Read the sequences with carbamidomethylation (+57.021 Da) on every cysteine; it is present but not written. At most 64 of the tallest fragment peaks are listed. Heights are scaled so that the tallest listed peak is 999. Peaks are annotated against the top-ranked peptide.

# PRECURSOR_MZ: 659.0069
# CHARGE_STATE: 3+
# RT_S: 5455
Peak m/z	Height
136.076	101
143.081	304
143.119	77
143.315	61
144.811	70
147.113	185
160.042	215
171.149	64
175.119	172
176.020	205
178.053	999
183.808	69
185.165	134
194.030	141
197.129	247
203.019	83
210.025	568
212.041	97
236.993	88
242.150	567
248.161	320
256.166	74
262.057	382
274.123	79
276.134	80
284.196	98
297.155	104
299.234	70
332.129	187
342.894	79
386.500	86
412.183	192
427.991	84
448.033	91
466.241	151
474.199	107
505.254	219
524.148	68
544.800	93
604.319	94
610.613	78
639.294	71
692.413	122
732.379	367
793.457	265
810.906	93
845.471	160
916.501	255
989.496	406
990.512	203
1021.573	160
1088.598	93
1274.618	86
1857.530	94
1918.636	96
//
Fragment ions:
147.113	y1+
248.161	y2+
1274.618	y11+
143.081	b2+
242.150	b3+
284.196	internal AVL
Proposed peptides:
- AAVLAFQNGNPPERFDTK (fairly confident)
Mods: none; Molecular formula: C88H135N25O27; Backbone bonds with an ion: 5 of 17; Protein's organism: Leishmania tarentolae; Residues whose order the peaks leave open: L4-Q7, N8-D16
Further peaks fit a co-eluting peptide: AAMEAIQVAQMR (2+, m/z 659.83): y1+ 175.119, b3+ 274.123, b5+ 474.199, y4+ 505.254, y6+ 732.379, y7+ 845.471, y8+ 916.501

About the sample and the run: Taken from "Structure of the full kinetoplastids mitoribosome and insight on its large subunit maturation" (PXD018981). Organisms in this study: Leishmania tarentolae and Trypanosoma cruzi cruzi. The protease here was trypsin. MS instrument: Q Exactive.